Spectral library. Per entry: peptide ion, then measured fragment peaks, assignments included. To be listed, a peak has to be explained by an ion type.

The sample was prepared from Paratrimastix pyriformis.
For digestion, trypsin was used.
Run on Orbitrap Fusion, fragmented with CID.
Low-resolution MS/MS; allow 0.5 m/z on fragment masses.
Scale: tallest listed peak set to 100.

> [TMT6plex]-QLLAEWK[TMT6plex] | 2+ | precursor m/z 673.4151
(784.29 100) [b5];
(562.24 57) [y2];
(762.28 51) [y4];
(988.58 42) [y6];
(376.32 41) [y1];
(358.24 41) [b1];
(584.28 37) [b3];
(664.62 34) [p-H2O^2+];
(655.37 34) [b4];
(691.34 33) [y3];
(875.43 29) [y5];
(471.32 26) [b2];
(585.31 17) [b3 iso1]
ID confidence: very high, 99%